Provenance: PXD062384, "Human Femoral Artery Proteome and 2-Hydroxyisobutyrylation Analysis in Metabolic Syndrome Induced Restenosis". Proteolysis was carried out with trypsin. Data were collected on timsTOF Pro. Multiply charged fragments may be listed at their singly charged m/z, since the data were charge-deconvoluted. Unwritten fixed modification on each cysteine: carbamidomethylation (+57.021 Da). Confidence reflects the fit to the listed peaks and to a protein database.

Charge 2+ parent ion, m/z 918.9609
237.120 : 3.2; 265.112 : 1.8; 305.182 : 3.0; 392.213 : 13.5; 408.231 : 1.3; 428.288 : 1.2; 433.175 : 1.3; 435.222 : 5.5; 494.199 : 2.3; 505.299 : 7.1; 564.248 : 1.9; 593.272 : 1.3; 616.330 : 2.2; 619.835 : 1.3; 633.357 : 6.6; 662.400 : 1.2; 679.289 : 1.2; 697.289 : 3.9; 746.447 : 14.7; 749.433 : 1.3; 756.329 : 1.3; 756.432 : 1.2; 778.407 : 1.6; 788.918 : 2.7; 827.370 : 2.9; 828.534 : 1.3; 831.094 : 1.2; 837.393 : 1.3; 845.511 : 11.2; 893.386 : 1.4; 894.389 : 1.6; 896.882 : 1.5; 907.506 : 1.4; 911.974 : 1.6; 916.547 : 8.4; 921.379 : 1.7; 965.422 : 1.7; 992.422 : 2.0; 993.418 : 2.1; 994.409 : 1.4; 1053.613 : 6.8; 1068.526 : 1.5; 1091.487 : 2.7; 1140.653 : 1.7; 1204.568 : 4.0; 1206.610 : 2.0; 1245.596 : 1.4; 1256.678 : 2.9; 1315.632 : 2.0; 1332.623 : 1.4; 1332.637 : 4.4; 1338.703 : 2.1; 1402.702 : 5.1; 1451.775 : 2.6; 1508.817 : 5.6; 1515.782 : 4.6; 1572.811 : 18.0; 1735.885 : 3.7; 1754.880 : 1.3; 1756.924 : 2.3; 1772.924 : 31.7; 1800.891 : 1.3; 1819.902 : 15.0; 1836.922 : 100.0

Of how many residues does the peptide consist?
The peptide is 17 residues long.

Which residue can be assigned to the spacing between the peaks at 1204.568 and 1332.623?
Measured gap 128.055 versus residue mass 128.059: a match to glutamine (Q).

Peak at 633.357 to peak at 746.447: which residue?
That is a gap of 113.090, so it matches leucine or isoleucine (L/I) (residue mass 113.084).

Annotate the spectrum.
305.18 → y3+ +SAK
392.21 → y4+ +S
505.30 → y5+ +I
633.36 → y6+ +Q
746.45 → y7+ +L
845.51 → y8+ +V
916.55 → y9+ +A
1053.61 → y10+ +H
1140.65 → y11+ +S
1402.70 → y13+ +M(+15.99)D
1515.78 → y14+ +L
1572.81 → y15+ +G
1735.89 → y16+ +Y
435.22 → b4+
697.29 → b6+ +M(+15.99)D
921.38 → b8+ +SH
992.42 → b9+ +A
1091.49 → b10+ +V
1204.57 → b11+ +L
1332.62 → b12+ +Q
616.33 → y6-NH3+
1338.70 → y13-CH4SO+
1508.82 → y15-CH4SO+
564.25 → b5-H2O+
837.39 → b16-NH3++
237.12 → a2+
893.39 → a8+
1836.92 → precursor+
433.18 → int. GLM(+15.99)D
993.42 → b9+ M+1

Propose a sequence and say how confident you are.
TYGLM(+15.99)DSHAVLQISSAK
Match probability: 0.99
Runners-up: none found

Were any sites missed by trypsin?
No.

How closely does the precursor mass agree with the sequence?
The calculated m/z equals 918.9617; accordingly, the error equals -0.8 ppm.